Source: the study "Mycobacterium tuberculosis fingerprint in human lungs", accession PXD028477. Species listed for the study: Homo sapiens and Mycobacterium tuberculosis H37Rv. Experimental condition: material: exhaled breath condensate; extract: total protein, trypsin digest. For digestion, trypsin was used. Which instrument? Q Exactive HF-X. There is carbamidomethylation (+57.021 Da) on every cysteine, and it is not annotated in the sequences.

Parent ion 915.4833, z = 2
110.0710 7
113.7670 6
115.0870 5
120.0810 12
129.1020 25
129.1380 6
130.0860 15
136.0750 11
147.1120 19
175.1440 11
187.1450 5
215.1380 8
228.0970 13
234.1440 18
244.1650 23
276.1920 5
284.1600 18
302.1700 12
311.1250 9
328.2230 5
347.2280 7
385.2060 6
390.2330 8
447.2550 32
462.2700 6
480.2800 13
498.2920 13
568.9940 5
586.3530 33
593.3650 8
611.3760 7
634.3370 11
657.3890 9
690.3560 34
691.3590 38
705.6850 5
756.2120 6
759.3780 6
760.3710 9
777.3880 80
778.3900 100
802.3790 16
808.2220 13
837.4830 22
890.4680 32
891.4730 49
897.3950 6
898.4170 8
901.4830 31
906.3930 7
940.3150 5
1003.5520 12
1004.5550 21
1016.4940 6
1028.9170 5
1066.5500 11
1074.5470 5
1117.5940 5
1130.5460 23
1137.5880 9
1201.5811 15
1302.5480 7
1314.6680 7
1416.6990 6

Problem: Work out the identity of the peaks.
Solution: 147.1120 [y1] | 234.1440 [y2] | 347.2280 [y3] | 586.3530 [y6] | 657.3890 [y7] | 901.4830 [y9] | 1016.4940 [y10] | 1130.5460 [y12] | 1201.5811 [y13] | 1314.6680 [y14] | 302.1700 [b3] | 129.1020 [y1-H2O] | 130.0860 [y1-NH3] | 837.4830 [y9-CH4SO] | 1066.5500 [y12-CH4SO] | 1137.5880 [y13-CH4SO] | 284.1600 [b3-H2O] | 498.2920 [b5-H2O] | 611.3760 [b6-H2O] | 328.2230 [int(TLL)]

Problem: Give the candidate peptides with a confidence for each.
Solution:
- STLLTLAGGDPM[Oxidation]APAAISK (confidence 0.99)

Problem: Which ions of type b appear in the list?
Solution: b3.

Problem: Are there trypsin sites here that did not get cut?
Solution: Zero missed sites.